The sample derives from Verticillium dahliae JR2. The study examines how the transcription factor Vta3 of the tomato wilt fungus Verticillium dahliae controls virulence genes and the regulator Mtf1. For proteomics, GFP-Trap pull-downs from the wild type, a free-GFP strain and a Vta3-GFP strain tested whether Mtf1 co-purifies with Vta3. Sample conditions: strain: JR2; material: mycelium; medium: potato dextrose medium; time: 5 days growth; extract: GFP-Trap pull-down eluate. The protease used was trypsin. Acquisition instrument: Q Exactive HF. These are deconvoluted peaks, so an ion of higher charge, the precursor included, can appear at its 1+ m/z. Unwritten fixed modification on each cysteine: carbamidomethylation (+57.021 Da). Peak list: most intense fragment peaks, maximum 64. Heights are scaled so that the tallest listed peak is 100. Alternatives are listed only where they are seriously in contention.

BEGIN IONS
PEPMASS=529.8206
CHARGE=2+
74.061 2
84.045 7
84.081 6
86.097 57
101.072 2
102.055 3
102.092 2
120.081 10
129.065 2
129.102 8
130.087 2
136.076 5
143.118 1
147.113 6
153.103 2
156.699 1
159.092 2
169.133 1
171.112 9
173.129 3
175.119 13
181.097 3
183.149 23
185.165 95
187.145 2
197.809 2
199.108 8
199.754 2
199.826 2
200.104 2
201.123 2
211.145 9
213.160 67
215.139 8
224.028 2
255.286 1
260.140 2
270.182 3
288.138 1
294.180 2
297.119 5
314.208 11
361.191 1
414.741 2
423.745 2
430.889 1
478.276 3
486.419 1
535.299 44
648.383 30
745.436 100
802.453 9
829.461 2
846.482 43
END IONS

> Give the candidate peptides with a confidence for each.
VITPLGGFVR [high]

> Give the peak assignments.
y7 (745.436) | a2 (185.165) | b2 (213.160) | Imm-L/I (86.097) | y5 (535.299) | y8 (846.482) | y6 (648.383) | internal PL-28 (183.149) | y1 (175.119) | b3 (314.208) | Imm-F (120.081) | internal PL (211.145) | internal LG (171.112) | internal IT (215.139) | internal TP (199.108) | y4 (478.276) | internal TP-18 (181.097) | internal IT-28 (187.145) | y8^2 (423.745) | Imm-T (74.061) | y8-18^2 (414.741) | y8-17 (829.461) | internal LG-28 (143.118)

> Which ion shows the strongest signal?
The ion observed at m/z 745.436 is y7. It represents the last 7 residues (PLGGFVR), charge 1+.

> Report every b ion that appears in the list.
b2 and b3.

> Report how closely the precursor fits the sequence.
The expected m/z is 529.8215, making the error -1.7 ppm.